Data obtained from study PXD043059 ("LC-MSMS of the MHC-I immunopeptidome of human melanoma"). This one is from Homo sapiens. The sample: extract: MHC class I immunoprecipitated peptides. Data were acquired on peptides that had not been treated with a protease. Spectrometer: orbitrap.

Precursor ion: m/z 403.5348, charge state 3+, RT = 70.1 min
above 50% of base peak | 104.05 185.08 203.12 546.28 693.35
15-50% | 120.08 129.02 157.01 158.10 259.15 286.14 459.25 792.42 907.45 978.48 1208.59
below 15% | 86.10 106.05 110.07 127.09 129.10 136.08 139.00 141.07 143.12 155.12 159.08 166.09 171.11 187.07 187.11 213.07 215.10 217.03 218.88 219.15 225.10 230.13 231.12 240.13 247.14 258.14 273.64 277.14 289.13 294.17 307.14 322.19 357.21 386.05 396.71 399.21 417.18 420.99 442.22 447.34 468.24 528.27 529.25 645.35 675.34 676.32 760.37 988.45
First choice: MVADVFSHRF
Est. probability: 99%
Could also be: nothing close
Mods: none; Formula: C55H81N15O14S; Mass error: +1.5 ppm; Matched intensity: 70%; Organism: Homo sapiens; Precursor neutral mass: 1207.583 Da
Interpreted peaks: 166.09 y1+, 322.19 y2+, 459.25 y3+, 230.13 y3++, 546.28 y4+, 273.64 y4++, 693.35 y5+, 792.42 y6+, 396.71 y6++, 907.45 y7+, 978.48 y8+, 231.12 b2+, 417.18 b4+, 442.22 y3-NH3+, 528.27 y4-H2O+, 529.25 y4-NH3+, 675.34 y5-H2O+, 676.32 y5-NH3+, 203.12 a2+, 1208.59 prec+, 143.12 internal VA-CO, 159.08 internal AD-CO, 171.11 internal VA, 187.07 internal AD, 187.11 internal DV-CO, 215.10 internal DV, 219.15 internal VF-CO, 225.10 internal SH, 247.14 internal VF, 286.14 internal VAD, 294.17 internal HR, 104.05 M immonium, 110.07 H immonium, 120.08 F immonium